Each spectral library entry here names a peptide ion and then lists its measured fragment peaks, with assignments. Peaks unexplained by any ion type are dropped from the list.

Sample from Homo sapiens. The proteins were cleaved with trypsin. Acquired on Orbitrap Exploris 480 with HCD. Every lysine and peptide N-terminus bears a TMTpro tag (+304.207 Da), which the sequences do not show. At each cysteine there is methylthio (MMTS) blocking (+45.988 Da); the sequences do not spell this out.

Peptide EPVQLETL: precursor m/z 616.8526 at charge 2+
[215.1394:195] <y2-H2O>; [233.1502:245] <y2>; [305.2145:469] <tag ion>; [325.1872:89] <PVQ internal>;
[406.2627:173] <a1>; [434.2572:1000] <b1>; [531.3101:316] <b2>; [602.3842:212] <a3>;
[630.3784:763] <b3>; [730.4405:77] <a4>; [758.4375:667] <b4>
Probability: 95%

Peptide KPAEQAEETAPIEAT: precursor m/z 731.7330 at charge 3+
[120.0657:348] <y1>; [173.0926:497] <y2-H2O>; [305.2151:818] <tag ion>; [340.1878:423] <PIE internal>;
[369.2619:422] <b1²⁺>; [411.2237:194] <APIE internal>; [453.3076:305] <b3²⁺>; [517.8284:424] <b4²⁺>;
[581.8572:805] <b5²⁺>; [617.3760:1000] <b6²⁺>; [681.8973:864] <b7²⁺>; [737.5164:499] <b1>;
[746.4185:444] <b8²⁺>; [746.9193:453] <b8²⁺+i>; [787.9391:662] <b9-H2O²⁺>; [796.9446:228] <b9²⁺>;
[823.4542:201] <b10-H2O²⁺>
Probability: 99%

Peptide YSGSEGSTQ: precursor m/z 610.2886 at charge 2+
[136.0759:79] <imm Y>; [145.0608:43] <SG internal>; [147.0766:1000] <y1>; [169.0611:68] <EG-H2O internal>;
[187.0716:80] <EG internal>; [199.0717:75] <SE-H2O internal>; [217.0824:48] <SE internal>; [230.1139:121] <y2-H2O>;
[231.0981:82] <y2-NH3>; [248.1242:370] <y2>; [305.2144:195] <tag ion>; [440.2825:106] <a1>;
[468.2777:318] <b1>; [537.2999:43] <b2-H2O>; [555.3094:156] <b2>; [612.3312:265] <b3>;
[671.3683:114] <a4>; [681.3528:209] <b4-H2O>; [699.3635:329] <b4>; [800.4131:100] <a5>;
[828.4035:184] <b5>; [885.4276:175] <b6>; [944.4659:69] <a7>; [954.4536:90] <b7-H2O>;
[972.4597:71] <b7>
Probability: 99%